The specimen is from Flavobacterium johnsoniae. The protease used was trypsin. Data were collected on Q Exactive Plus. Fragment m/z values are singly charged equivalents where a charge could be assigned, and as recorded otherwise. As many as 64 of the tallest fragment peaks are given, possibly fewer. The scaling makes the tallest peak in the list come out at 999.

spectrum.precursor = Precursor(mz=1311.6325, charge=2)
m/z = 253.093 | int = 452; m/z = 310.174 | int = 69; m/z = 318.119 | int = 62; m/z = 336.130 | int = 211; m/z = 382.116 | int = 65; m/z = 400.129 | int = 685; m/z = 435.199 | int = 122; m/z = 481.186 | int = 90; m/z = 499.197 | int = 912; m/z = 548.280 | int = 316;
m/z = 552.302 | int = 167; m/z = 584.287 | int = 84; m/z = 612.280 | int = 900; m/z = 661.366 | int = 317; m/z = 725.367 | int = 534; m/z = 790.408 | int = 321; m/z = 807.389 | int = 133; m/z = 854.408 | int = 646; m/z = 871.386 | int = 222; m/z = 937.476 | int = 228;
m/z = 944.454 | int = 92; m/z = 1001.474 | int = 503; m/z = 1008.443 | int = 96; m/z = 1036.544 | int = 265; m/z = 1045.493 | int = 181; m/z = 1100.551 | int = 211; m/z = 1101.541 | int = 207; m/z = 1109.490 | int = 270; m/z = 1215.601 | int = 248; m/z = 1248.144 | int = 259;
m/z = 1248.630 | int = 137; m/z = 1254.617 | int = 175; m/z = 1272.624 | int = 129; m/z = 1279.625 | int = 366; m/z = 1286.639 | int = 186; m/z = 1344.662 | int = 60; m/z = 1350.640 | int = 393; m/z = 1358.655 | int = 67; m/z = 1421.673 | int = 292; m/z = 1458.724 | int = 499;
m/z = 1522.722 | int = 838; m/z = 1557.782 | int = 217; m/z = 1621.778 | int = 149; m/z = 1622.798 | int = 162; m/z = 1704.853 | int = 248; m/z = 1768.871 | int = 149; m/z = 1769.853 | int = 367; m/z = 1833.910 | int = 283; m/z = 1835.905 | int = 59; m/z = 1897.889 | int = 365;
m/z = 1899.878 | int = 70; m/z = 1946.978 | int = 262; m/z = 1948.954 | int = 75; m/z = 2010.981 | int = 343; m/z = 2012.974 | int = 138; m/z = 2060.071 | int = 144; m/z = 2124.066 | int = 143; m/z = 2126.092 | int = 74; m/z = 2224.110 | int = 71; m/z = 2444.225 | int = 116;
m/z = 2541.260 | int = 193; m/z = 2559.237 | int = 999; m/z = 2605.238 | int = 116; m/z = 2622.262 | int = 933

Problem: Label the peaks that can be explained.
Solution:
310.174  y2
552.302  y4
871.386  y7
1008.443  y8
1109.490  y9
1350.640  y12
1421.673  y13
1522.722  y14
1621.778  y15
1768.871  y16
1897.889  y17
2010.981  y18
2124.066  y19
253.093  b2
400.129  b3
499.197  b4
612.280  b5
725.367  b6
854.408  b7
1001.474  b8
1100.551  b9
1272.624  b11
807.389  y7-CH4SO
1045.493  y9-CH4SO
1215.601  y11-CH4SO
1286.639  y12-CH4SO
1458.724  y14-CH4SO
1557.782  y15-CH4SO
1704.853  y16-CH4SO
1833.910  y17-CH4SO
1946.978  y18-CH4SO
2060.071  y19-CH4SO
336.130  b3-CH4SO
382.116  b3-H2O
435.199  b4-CH4SO
481.186  b4-H2O
548.280  b5-CH4SO
661.366  b6-CH4SO
790.408  b7-CH4SO
937.476  b8-CH4SO
1036.544  b9-CH4SO
1254.617  b11-H2O
584.287  a5
1279.625  p-CH4SO++
2622.262  p

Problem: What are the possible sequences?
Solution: DHM[Oxidation]VLLEFVTAAGITHGM[Oxidation]DELYK
Conf.: almost certain

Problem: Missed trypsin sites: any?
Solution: Missed sites: 0.

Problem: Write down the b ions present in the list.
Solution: b2, b3, b4, b5, b6, b7, b8, b9 and b11.

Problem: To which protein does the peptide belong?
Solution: Green fluorescent protein (GFP, P42212, Aequorea victoria), residues 216 to 238.

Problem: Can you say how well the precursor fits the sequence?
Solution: Theory gives m/z 1311.6326; the error is then 0.0 ppm.